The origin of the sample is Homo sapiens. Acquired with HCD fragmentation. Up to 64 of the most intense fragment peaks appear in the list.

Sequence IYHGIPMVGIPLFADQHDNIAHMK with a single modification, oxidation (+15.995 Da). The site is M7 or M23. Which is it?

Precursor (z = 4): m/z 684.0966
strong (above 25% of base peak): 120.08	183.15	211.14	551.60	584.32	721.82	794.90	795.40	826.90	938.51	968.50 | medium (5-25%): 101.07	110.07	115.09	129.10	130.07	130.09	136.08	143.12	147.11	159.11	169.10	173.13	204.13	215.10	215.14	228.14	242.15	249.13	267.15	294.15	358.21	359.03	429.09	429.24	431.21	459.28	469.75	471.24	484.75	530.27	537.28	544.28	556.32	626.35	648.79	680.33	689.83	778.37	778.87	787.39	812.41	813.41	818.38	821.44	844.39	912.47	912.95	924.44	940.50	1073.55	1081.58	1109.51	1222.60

The answer is M23, corresponding to IYHGIPMVGIPLFADQHDNIAHM[Oxidation]K. For y12(2+) at 721.82, y14(2+) at 826.90 and b9 at 968.50, M23 gives a match and placement on M7 gives none.

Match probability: 99%
Peak assignments:
147.11: y1
294.15: y2
431.21: y3
844.39: y7
1109.51: y9
721.82: y12(2+)
778.37: y13(2+)
826.90: y14(2+)
551.60: y14(3+)
471.24: b4
584.32: b5
812.41: b7
968.50: b9
484.75: b9(2+)
1081.58: b10
129.10: y1-H2O
130.09: y1-NH3
689.83: y12-CH4SO(2+)
794.90: y14-CH4SO(2+)
818.38: y14-NH3(2+)
556.32: a5
183.15: IP-CO internal
211.14: IP internal
358.21: PLF internal
101.07: Imm-Q
110.07: Imm-H
120.08: Imm-F
136.08: Imm-Y
778.87: y13(2+) 13C
795.40: y14-CH4SO(2+) 13C